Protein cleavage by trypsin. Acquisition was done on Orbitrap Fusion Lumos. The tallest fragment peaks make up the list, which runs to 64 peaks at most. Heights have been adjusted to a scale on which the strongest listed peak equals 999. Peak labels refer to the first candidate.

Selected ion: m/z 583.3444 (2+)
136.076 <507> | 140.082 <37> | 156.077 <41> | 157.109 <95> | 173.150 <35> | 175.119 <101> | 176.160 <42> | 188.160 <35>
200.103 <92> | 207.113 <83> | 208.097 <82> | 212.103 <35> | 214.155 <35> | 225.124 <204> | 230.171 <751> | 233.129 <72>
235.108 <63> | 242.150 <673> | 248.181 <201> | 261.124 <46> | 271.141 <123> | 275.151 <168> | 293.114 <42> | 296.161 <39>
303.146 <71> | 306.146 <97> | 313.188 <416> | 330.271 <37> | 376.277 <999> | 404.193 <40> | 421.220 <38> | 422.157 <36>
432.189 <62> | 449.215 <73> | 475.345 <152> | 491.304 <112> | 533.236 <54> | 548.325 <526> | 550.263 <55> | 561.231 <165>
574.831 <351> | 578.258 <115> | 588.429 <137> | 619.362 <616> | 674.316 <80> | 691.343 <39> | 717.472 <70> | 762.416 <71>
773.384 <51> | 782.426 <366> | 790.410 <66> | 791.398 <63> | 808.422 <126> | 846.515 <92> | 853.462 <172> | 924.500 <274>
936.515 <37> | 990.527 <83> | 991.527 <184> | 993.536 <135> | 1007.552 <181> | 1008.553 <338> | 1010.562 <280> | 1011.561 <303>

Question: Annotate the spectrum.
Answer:
376.277  y1
475.345  y2
588.429  y3
717.472  y4
846.515  y5
449.215  b3
578.258  b4
691.343  b5
790.410  b6
303.146  b2-NH3
432.189  b3-NH3
561.231  b4-NH3
674.316  b5-NH3
773.384  b6-NH3
421.220  a3
550.263  a4
762.416  a6
574.831  precursor-NH3++
422.157  int. YEE
136.076  immonium Y
230.171  cleaved tag

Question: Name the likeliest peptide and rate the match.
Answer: RYEEIVK[+229.1629] [very strong, 99%]

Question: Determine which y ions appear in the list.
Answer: y1, y2, y3, y4 and y5.